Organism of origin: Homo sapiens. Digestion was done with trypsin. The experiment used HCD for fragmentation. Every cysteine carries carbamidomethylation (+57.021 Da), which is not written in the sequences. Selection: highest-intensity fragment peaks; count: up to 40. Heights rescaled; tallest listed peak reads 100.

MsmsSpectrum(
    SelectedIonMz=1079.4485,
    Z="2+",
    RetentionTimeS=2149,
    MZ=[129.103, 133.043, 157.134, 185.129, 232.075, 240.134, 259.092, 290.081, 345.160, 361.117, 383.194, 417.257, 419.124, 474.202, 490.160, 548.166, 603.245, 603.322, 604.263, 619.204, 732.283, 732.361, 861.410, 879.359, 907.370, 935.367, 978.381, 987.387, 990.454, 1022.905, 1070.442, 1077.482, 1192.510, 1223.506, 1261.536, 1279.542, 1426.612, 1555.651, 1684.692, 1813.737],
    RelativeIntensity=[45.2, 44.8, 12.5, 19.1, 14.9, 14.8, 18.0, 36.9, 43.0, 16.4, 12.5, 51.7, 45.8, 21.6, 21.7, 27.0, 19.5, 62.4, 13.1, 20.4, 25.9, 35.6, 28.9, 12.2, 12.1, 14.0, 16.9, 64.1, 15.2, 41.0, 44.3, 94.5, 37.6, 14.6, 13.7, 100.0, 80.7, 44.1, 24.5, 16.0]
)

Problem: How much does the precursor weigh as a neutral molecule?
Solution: 2156.882 Da [(m/z − 1.00728) × 2].

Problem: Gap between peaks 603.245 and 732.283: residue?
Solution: The gap is 129.038, which matches glutamate (E), residue mass 129.043.

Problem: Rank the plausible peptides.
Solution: IACEEEFSDSEEEGEGGRK
Chance of being right: 99%

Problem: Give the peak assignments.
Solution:
129.103  y1-H2O
133.043  immonium C(cam)
157.134  a2
185.129  b2
232.075  internal AC
259.092  internal EE
290.081  internal CE
345.160  b3
361.117  internal ACE
417.257  y4
419.124  internal CEE
474.202  b4
490.160  internal ACEE
548.166  internal CEEE
603.245  b5
603.322  y6
732.283  b6
732.361  y7
861.410  y8
879.359  b7
907.370  y16++
978.381  y17-H2O++
987.387  y17++
990.454  y9
1022.905  y18++
1070.442  prec-H2O++
1077.482  y10
1192.510  y11
1261.536  y12-H2O
1279.542  y12
1426.612  y13
1555.651  y14
1684.692  y15
1813.737  y16